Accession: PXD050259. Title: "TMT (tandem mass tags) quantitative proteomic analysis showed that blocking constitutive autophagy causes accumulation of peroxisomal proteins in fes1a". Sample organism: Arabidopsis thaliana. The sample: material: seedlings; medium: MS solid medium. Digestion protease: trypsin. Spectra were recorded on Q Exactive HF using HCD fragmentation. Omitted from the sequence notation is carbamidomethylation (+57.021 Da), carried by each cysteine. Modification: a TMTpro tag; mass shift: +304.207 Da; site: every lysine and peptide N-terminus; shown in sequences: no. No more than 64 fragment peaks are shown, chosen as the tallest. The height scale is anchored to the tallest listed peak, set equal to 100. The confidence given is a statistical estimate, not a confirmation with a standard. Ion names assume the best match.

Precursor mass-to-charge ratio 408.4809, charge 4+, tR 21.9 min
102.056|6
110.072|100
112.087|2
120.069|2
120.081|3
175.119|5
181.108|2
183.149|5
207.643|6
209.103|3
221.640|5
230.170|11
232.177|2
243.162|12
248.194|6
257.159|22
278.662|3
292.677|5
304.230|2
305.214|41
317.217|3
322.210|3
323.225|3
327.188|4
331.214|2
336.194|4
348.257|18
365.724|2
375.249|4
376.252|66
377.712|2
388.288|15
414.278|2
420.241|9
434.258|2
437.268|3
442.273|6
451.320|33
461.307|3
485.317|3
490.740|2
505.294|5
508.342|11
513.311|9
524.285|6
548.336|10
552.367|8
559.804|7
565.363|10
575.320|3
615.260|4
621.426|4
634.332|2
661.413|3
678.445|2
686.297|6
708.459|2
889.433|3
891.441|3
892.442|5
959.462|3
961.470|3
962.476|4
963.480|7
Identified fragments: 451.320 [y1 +K]; 552.367 [y2 +T]; 708.459 [y4 +GV]; 524.285 [y7²⁺ +STE[Cation:Na]]; 559.804 [y8²⁺ +A]; 376.252 [b1 +A]; 513.311 [b2 +H]; 257.159 [b2²⁺]; 292.677 [b3²⁺ +A]; 336.194 [b4²⁺ +S]; 490.740 [b7²⁺ +TE[Cation:Na]G]; 317.217 [y3-H2O²⁺]; 327.188 [b4-H2O²⁺]; 377.712 [b5-H2O²⁺]; 348.257 [a1]; 485.317 [a2]; 181.108 [int. HA-CO]; 209.103 [int. HA]; 110.072 [Imm-H]; 305.214 [intact tag]
Potential peptides:
1. AHASTEGVTK + a sodium ion in place of a proton (+21.982 Da) (site open) (90%)
Measured neutral mass: 1629.894 Da